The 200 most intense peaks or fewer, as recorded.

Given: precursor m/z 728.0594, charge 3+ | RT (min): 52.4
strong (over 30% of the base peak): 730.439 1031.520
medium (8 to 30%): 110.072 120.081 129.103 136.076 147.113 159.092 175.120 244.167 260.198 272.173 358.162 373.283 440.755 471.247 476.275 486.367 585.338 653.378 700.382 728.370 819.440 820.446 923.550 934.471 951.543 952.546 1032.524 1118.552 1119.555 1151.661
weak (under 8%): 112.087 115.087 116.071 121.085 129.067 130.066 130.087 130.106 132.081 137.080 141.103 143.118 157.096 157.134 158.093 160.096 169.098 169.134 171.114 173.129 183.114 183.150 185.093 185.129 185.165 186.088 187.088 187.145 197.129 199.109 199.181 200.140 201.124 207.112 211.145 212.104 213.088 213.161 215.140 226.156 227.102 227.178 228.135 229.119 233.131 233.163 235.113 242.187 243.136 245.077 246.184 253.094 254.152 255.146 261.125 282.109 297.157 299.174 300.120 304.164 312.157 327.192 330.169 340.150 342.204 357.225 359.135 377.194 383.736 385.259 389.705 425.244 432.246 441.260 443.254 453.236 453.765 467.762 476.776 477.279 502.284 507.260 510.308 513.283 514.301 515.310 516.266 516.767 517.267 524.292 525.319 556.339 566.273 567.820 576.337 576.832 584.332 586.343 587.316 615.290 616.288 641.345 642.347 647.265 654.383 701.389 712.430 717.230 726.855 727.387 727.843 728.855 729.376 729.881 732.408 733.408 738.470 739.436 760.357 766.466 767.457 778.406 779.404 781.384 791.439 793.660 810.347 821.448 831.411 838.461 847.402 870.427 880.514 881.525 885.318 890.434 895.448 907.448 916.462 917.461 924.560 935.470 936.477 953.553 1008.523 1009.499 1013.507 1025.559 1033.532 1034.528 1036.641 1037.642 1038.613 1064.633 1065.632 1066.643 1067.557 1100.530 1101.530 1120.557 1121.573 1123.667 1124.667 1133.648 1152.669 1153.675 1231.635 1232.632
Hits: {"LSRPAQLNALSPDSFAEIPR": "99%"}
Elemental formula: C96H156N28O30
Monoisotopic mass: 2181.1542 Da
Precursor mass error: +1.0 ppm
Explained intensity: 43%
Observed mass: 2181.156 Da
Residues whose order the peaks leave open: L1-S2, P4-A5
Identified fragments:
175.12  y1
272.17  y2
385.26  y3
514.30  y4
585.34  y5
732.41  y6
819.44  y7
934.47  y8
1031.52  y9
516.27  y9++
1118.55  y10
1231.64  y11
201.12  b2
357.23  b3
525.32  b5
653.38  b6
327.19  b6++
766.47  b7
383.74  b7++
880.51  b8
440.76  b8++
951.54  b9
476.28  b9++
1064.63  b10
1151.66  b11
576.34  b11++
158.09  y1-NH3
255.15  y2-NH3
916.46  y8-H2O
1013.51  y9-H2O
507.26  y9-H2O++
183.11  b2-H2O
432.25  b8-NH3++
467.76  b9-NH3++
1133.65  b11-H2O
567.82  b11-NH3++
173.13  a2
738.47  a7
923.55  a9
1123.67  a11
282.11  int SPD-H2O
297.16  int PAQ
299.17  int LNA
300.12  int SPD
112.09  Imm-R-NH3
120.08  Imm-F
121.09  Imm-F M+1
441.26  b8++ M+1
476.78  b9++ M+1
477.28  b9++ M+2
515.31  y4 M+1
516.77  y9++ M+1
517.27  y9++ M+2
586.34  y5 M+1
654.38  b6 M+1
733.41  y6 M+1
820.45  y7 M+1
821.45  y7 M+2
917.46  y8-H2O M+1
924.56  a9 M+1
935.47  y8 M+1
936.48  y8 M+2
952.55  b9 M+1
953.55  b9 M+2
1032.52  y9 M+1
1033.53  y9 M+2
1034.53  y9 M+3
1065.63  b10 M+1
1066.64  b10 M+2
1119.56  y10 M+1
1120.56  y10 M+2
1124.67  a11 M+1
1152.67  b11 M+1
1153.68  b11 M+2
1232.63  y11 M+1

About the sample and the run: Protease used: trypsin. Fragmentation was done with HCD.